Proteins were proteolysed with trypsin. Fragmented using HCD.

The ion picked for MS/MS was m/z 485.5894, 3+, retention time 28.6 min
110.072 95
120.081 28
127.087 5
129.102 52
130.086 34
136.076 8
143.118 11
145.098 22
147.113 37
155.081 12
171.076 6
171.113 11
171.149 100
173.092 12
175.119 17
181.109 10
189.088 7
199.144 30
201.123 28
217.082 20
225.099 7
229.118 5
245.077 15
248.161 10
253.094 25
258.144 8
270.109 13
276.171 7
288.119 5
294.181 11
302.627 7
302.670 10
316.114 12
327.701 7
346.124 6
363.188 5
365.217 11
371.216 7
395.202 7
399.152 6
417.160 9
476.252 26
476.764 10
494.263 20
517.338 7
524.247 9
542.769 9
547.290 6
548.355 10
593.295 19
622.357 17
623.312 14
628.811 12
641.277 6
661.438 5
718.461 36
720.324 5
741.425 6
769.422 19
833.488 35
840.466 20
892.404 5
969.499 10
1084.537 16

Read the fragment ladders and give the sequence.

The neutral mass is 1453.746 Da for the 3+ precursor at m/z 485.5894.

Reading from the C-terminal end, the y series starts at water plus a proton (19.018):
y1 147.113: +128.095 = K
y2 294.181: +147.068 = F
y3 365.217: +71.036 = A
y4 494.263: +129.046 = E
y5 622.357: +128.094 = K
y6 769.422: +147.065 = F
y7 840.466: +71.044 = A
y8 969.499: +129.033 = E
y9 1084.537: +115.038 = D
Delta (MH+ - last y): 370.22 = an open gap

Putting the steps together: <370.22>DEAFKEAFK. This is not a full sequence.

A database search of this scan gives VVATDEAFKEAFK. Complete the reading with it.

370.22 Da is VVAT, whose residues add up to 370.222.
The peptide's calculated mass is 1453.745 Da.

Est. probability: 0.99
What each peak is: y1 +K (147.113) | y2 +F (294.181) | y3 +A (365.217) | y4 +E (494.263) | y5 +K (622.357) | y6 +F (769.422) | y7 +A (840.466) | y8 +E (969.499) | y9 +D (1084.537) | y9(2+) (542.769) | y10(2+) +T (593.295) | y11(2+) +A (628.811) | b2 +VV (199.144) | y1-H2O (129.102) | y1-NH3 (130.086) | y2-H2O (276.171) | y4-H2O (476.252) | a2 (171.149) | internal ATD-H2O (270.109) | internal ATD (288.119) | internal DEA (316.114) | internal TDE (346.124) | internal ATDE (417.160) | imm(F) (120.081)
Likely also present: HDGIFLLR, 2+, precursor 485.78. Ions: y1 (175.119) | b2 (253.094) | y4 (548.355) | y5 (661.438) | y6 (718.461) | y7 (833.488)